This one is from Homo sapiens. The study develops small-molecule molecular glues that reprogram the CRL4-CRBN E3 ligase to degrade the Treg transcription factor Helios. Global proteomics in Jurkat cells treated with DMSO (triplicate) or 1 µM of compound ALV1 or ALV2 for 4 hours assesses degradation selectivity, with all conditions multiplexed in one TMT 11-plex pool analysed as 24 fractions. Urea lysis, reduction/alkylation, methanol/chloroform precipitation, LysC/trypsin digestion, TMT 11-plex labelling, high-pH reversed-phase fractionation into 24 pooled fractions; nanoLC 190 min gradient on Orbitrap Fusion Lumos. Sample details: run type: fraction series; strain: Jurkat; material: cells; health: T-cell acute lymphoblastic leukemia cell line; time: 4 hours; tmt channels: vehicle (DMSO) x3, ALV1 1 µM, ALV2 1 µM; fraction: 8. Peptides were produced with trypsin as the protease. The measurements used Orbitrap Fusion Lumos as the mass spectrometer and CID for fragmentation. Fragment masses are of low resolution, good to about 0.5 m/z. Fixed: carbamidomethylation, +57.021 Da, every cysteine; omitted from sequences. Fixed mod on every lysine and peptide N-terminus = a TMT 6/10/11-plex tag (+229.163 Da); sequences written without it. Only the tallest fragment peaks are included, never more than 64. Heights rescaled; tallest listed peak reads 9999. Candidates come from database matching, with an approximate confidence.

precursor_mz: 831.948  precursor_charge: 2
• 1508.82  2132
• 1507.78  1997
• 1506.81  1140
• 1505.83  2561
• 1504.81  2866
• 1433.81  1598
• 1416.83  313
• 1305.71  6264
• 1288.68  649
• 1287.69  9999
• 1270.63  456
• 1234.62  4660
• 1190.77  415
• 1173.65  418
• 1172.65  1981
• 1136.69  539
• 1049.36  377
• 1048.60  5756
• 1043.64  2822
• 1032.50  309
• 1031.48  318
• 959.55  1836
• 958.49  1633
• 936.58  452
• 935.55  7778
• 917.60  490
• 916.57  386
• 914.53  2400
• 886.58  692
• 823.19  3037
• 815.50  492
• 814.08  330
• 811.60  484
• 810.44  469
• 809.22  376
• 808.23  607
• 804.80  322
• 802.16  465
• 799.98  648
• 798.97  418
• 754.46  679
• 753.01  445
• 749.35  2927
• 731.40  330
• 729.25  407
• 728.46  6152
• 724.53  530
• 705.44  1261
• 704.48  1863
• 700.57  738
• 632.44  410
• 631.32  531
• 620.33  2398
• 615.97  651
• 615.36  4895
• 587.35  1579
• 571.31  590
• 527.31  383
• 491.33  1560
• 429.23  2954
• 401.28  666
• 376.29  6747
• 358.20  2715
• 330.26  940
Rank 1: QAWLWEEDK (very high, 99%)
Chemical formula: C72[13C]8H117N15[15N]2O21; Calculated monoisotopic mass: 1661.8819 Da; Bond coverage: 8 of 8; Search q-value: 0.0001; From protein: Telomeric repeat-binding factor 1 (TERF1, P54274); Taxon: Homo sapiens; Observed mass: 1661.881 Da; Order not shown by the fragments: none
Peaks accounted for: 1287.69 is b8 | 935.55 is y5 | 376.29 is y1 | 1305.71 is y8 | 728.46 is b4 | 1048.60 is y6 | 615.36 is b3 | 1234.62 is y7 | 823.19 is precursor-H2O 2+ | 429.23 is b2 | 749.35 is y4 | 1043.64 is b6 | 358.20 is b1 | 914.53 is b5 | 620.33 is y3 | 1172.65 is b7 | 587.35 is a3 | 491.33 is y2 | 330.26 is a1 | 886.58 is a5 | 401.28 is a2 | 917.60 is y5-H2O | 1270.63 is b8-NH3 | 936.58 is y5 13C | 1173.65 is b7 13C | 731.40 is y4-H2O | 1031.48 is y6-NH3